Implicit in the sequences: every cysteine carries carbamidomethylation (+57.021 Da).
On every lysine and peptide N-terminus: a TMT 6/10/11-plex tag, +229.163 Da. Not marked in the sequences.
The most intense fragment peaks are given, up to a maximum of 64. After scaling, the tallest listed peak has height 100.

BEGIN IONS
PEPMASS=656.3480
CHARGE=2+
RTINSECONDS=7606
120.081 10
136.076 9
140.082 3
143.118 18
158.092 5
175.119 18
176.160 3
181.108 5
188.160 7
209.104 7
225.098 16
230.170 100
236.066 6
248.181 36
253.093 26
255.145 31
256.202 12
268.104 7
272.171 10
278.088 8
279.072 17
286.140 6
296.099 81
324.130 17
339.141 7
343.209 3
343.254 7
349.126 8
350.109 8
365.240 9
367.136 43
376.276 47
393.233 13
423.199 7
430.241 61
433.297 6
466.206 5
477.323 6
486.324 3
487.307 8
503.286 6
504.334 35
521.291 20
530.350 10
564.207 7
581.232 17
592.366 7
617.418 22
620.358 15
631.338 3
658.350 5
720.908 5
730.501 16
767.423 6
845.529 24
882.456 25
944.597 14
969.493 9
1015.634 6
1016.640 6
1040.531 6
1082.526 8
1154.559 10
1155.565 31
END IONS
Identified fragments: 230.170 (cleaved tag), 430.241 (y4), 255.145 (y2-NH3), 882.456 (b5), 521.291 (b2), 175.119 (y1), 620.358 (b3), 393.233 (b1), 120.081 (imm F), 272.171 (y2), 969.493 (b6), 365.240 (a1), 136.076 (imm Y), 592.366 (a3), 1040.531 (b7), 767.423 (b4), 503.286 (b2-H2O), 158.092 (y1-NH3), 343.209 (y3)
Top candidate: YQVFDSAPR
Confidence: 0.99
Other possibilities: none
Calculated monoisotopic mass: 1310.6822 Da
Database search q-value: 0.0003
Protein match: Ephexin-1 (NGEF, Q8N5V2)
Taxon: Homo sapiens
Observed mass: 1310.681 Da

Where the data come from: Source organism: Homo sapiens. Recorded for this sample: material: lung tissue; clinical group: never-smoker lung adenocarcinoma without EGFR or ALK alteration; extract: tryptic peptides, high-pH reversed-phase fraction, global proteome; fraction: 20. Enzymatic digestion was performed using trypsin. Spectra from Q Exactive, fragmentation method HCD.